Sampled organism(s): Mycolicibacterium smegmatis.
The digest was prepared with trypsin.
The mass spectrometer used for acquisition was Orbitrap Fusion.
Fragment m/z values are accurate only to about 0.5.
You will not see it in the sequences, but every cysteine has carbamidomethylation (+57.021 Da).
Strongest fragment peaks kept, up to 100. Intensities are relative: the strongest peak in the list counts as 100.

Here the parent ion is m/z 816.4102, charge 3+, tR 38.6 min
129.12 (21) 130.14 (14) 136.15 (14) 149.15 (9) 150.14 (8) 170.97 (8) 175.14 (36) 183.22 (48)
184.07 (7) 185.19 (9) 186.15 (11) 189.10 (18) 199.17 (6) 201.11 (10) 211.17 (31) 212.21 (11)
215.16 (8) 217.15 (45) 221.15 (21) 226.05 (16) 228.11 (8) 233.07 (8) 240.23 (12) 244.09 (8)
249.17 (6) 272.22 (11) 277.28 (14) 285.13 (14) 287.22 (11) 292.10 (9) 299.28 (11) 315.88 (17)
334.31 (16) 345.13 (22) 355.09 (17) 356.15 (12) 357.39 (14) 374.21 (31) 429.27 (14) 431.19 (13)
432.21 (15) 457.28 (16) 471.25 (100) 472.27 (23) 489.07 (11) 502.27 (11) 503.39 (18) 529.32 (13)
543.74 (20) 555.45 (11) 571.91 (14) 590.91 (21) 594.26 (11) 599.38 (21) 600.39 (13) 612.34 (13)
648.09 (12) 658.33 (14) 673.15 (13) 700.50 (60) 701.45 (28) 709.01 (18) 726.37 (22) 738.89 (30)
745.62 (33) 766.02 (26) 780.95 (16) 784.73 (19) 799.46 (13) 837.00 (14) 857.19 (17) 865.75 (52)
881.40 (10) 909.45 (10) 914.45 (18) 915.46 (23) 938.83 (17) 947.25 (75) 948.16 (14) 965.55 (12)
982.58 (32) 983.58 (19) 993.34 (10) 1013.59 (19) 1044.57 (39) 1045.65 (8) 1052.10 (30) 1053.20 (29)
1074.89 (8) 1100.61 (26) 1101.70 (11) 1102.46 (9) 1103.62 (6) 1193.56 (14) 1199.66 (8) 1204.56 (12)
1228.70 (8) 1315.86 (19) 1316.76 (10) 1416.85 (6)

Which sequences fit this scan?
SEQPIYGAANTSQSVVDTKPAQR
Confidence in the match: confident

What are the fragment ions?
136.15 imm Y | 175.14 y(1) | 189.10 a(2) | 199.17 b(2)-H2O | 217.15 b(2) | 285.13 y(2)-H2O | 345.13 b(3) | 374.21 y(3) | 471.25 y(4) | 472.27 y(4) M+1 | 599.38 y(5) | 658.33 y(12)^2+ | 700.50 y(6) | 701.45 y(6) M+1 | 709.01 y(13)^2+ or b(14)-H2O^2+ | 766.02 y(14)^2+ | 837.00 y(16)^2+ | 865.75 y(17)^2+ | 914.45 y(8) | 947.25 y(18)^2+ | 1013.59 y(9) | 1052.10 y(20)^2+ | 1100.61 y(10) | 1101.70 y(10) M+1 | 1228.70 y(11) | 1416.85 y(13)

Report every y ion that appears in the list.
y1, y3, y4, y5, y6, y8, y9, y10, y11, y12, y13, y14, y16, y17, y18 and y20.

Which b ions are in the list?
b2 and b3.